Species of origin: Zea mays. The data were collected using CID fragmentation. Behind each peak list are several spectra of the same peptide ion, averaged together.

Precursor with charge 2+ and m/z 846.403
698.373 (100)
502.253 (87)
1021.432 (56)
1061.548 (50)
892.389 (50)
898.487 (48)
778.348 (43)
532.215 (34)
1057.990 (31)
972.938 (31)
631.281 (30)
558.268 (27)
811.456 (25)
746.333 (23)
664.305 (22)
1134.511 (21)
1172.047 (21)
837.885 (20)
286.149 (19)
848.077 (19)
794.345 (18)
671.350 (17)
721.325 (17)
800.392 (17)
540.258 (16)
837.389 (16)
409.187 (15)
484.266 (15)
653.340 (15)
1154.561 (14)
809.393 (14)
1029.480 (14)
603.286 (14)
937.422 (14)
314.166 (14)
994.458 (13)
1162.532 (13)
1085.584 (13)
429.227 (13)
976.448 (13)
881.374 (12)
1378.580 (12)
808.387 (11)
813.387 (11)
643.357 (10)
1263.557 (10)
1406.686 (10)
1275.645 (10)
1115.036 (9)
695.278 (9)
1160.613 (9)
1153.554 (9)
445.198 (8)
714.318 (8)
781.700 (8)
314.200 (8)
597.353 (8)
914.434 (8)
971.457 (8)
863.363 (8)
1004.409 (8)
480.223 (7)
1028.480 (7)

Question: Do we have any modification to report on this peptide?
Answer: None.

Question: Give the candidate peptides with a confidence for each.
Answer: SILDELENGGPSAMMK (prob. 0.99)

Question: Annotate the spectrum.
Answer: 1021.432 [y10]; 892.389 [y9]; 778.348 [y8]; 558.268 [b5]; 746.333 [y14++]; 664.305 [y6]; 1134.511 [y11]; 837.885 [precursor-NH3++]; 671.350 [b6]; 721.325 [y7]; 800.392 [b7]; 540.258 [b5-H2O]; 837.389 [precursor-H2O++]; 409.187 [y3]; 653.340 [b6-H2O]; 429.227 [b4]; 1378.580 [y13]; 643.357 [a6]; 1263.557 [y12]; 314.200 [b3]; 914.434 [b8]; 971.457 [b9]; 1004.409 [y10-NH3]; 480.223 [y4]; 1028.480 [b10]